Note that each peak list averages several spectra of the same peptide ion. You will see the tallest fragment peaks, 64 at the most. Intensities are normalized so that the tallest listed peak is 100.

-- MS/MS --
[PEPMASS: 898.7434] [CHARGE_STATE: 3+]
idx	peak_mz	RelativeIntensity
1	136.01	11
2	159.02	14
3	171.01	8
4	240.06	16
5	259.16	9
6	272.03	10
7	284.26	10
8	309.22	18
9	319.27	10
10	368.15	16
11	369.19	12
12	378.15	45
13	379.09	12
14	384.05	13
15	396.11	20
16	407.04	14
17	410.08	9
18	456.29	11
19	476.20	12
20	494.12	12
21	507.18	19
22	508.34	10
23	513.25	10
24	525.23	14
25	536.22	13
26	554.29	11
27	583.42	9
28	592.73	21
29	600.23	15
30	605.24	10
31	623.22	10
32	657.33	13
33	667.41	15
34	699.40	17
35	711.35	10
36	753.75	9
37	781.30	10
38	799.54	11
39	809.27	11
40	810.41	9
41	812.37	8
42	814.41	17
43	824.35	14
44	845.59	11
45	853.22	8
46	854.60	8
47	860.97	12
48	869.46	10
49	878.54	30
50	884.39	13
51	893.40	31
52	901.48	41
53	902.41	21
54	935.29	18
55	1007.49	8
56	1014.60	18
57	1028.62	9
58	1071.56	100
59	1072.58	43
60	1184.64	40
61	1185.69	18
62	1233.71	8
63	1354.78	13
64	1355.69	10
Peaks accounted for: 319.27 y3+ | 456.29 y4+ | 513.25 y5+ | 600.23 y6+ | 699.40 y7+ | 814.41 y8+ | 901.48 y9+ | 1014.60 y10+ | 1071.56 y11+ | 1184.64 y12+ | 1354.78 y14+ | 799.54 y17++ | 878.54 y19++ | 935.29 y20++ | 812.37 b15++ | 884.39 y9-NH3+ | 869.46 y19-H2O++ | 623.22 b5-NH3+ | 809.27 b6-NH3+ | 396.11 a3+ | 159.02 W immonium | 902.41 y9+ 13C | 1072.58 y11+ 13C | 1185.69 y12+ 13C | 1355.69 y14+ 13C
Call: QQS(ph)SEWLGTGADGLIGLSDVSGHGSR, likely; alternatively QQSS(ph)EWLGTGADGLIGLSDVSGHGSR, long shot
These differ only in where the modification sits.

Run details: The sample derives from Zea mays. Fragmentation technique: HCD. Fragment tolerance: 0.5 m/z.